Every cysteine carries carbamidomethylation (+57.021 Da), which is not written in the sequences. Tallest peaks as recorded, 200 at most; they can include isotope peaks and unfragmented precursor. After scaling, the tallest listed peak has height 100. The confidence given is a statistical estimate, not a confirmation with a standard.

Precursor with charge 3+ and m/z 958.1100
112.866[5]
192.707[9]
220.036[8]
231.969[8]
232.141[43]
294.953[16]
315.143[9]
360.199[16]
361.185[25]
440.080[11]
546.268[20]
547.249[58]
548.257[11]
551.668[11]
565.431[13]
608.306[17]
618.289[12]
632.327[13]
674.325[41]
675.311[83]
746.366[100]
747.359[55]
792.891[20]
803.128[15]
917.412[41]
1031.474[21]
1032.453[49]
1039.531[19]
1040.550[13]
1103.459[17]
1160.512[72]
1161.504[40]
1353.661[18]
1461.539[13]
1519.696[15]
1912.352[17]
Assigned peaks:
mz,ion
232.141,y2 +GR
361.185,y3 +Q(+0.98)
547.249,y5 +GE
618.289,y6 +A
675.311,y7 +G
917.412,y9 +NQ
1032.453,y10 +D
1103.459,y11 +A
1160.512,y12 +G
632.327,b5
746.366,b6 +N
1039.531,b9 +PPV
1353.661,b12 +QGE
608.306,internal-PPVQGE
548.257,y5+i
Best match: RPQYSNPPVQGEVMEGADNQGAGEQ(+0.98)GR, good, 85% or anything else, speculative, 15%
Chemical formula: C117H182N38O45S; Mass error: +8.3 ppm; Intensity explained: 61%; Cleavages seen: 13 of 26; From protein: Y-box-binding protein 1 (YBX1, P67809); Location: 205-231; Protein's organism: Homo sapiens

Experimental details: The sample material stems from Homo sapiens. Proteins were subjected to digestion with trypsin. Frag. method: HCD.